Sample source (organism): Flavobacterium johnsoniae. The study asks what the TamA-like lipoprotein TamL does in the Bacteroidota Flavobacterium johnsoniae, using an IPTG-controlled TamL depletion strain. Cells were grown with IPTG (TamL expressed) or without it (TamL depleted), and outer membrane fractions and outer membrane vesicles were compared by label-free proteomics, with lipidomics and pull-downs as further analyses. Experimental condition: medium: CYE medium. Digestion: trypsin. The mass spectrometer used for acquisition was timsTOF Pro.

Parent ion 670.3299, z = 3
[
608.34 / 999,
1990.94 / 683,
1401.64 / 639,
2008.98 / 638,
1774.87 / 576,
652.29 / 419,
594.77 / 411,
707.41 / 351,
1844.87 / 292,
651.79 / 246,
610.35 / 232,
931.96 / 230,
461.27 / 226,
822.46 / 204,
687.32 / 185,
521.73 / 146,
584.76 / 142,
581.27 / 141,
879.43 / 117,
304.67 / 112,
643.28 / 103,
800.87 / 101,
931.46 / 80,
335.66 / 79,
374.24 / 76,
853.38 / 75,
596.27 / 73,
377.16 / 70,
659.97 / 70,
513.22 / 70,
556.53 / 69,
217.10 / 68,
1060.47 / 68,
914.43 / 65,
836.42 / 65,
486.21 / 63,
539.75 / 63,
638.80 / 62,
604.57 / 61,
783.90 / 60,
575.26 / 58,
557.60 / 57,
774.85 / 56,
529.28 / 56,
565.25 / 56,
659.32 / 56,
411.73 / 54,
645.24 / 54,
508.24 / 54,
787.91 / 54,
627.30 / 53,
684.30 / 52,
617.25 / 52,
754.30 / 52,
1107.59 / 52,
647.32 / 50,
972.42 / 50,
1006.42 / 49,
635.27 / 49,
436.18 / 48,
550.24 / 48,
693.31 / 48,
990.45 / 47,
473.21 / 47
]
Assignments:
374.24,y3
461.27,y4
608.34,y5
304.67,y5²⁺
707.41,y6
1107.59,y10
1774.87,y16
931.46,y17²⁺
436.18,b4
1060.47,b10
594.77,b11²⁺
651.79,b12²⁺
1401.64,b13
774.85,b14²⁺
879.43,y16-NH3²⁺
217.10,b2-H2O
486.21,b9-H2O²⁺
521.73,b10-H2O²⁺
643.28,b12-NH3²⁺
1844.87,b17-H2O
2008.98,precursor
Proposed peptide: FSSNLHSESAQNVFSVQK
Confidence in the match: near certain, 99%
Chemical formula: C87H133N25O30
Precursor mass error: +1.4 ppm
Matched intensity: 55%
Cleavages seen: 10 of 17
Protein match: 3-methyl-2-oxobutanoate dehydrogenase (2-methylpropanoyl-transferring) (SAMN05444388_11422, A0A1M5UK17)
Position in protein: 439-456
Taxon: Flavobacterium johnsoniae
Observed mass: 2007.968 Da
Order not shown by the fragments: S3-N4, L5-E8, S9-A10, V16-K18